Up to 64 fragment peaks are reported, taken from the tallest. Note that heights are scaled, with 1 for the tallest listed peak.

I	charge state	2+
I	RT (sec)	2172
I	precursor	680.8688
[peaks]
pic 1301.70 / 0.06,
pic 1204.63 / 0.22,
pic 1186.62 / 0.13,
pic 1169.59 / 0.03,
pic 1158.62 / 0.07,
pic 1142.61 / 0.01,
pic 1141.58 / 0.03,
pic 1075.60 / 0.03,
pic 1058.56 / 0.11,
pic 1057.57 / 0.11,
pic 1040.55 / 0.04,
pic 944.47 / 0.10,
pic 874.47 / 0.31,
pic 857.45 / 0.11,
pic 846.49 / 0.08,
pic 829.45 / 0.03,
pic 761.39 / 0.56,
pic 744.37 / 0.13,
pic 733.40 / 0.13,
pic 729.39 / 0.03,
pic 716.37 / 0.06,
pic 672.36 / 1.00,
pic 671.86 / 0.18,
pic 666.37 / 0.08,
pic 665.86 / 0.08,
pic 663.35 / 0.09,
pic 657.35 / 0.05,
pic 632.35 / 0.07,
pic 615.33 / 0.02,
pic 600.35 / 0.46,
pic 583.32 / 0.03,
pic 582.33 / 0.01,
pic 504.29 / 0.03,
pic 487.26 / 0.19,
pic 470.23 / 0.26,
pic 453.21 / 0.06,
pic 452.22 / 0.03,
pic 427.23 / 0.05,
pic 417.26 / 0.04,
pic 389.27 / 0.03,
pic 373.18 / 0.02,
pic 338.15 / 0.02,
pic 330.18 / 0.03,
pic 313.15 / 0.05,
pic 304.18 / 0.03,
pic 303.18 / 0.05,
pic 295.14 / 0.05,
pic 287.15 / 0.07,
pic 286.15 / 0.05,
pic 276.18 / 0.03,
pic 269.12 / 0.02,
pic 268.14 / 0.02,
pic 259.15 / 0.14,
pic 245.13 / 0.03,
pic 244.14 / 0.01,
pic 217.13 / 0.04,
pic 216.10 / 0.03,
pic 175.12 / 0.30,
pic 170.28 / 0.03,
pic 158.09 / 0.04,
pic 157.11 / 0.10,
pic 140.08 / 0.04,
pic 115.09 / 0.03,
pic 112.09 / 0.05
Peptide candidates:
  RFISQELPSQR (confidence 99%)
PTMs: none
Elemental formula: C59H97N19O18
Monoisotopic mass: 1359.7259 Da
Mass error: -2.1 ppm
Matched intensity: 84%
Protein match: Alpha/beta hydrolase domain-containing protein 17A (ABHD17A, Q96GS6)
Protein positions: 299-309
Species: Homo sapiens
Identified fragments:
175.12	y1
303.18	y2
487.26	y4
600.35	y5
729.39	y6
857.45	y7
944.47	y8
1057.57	y9
1204.63	y10
304.18	b2
417.26	b3
504.29	b4
632.35	b5
761.39	b6
874.47	b7
1058.56	b9
1186.62	b10
157.11	y1-18
158.09	y1-17
286.15	y2-17
373.18	y3-17
470.23	y4-17
582.33	y5-18
583.32	y5-17
287.15	b2-17
615.33	b5-17
744.37	b6-17
1040.55	b9-18
1169.59	b10-17
276.18	a2
389.27	a3
733.40	a6
846.49	a7
1158.62	a10
671.86	parent-18^2+
672.36	parent-17^2+
216.10	int(SQ)
295.14	int(PSQ-18)
313.15	int(PSQ)
112.09	Imm-R-17

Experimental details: The material is from Homo sapiens. The proteins were cleaved with trypsin. Fragmentation was carried out by HCD.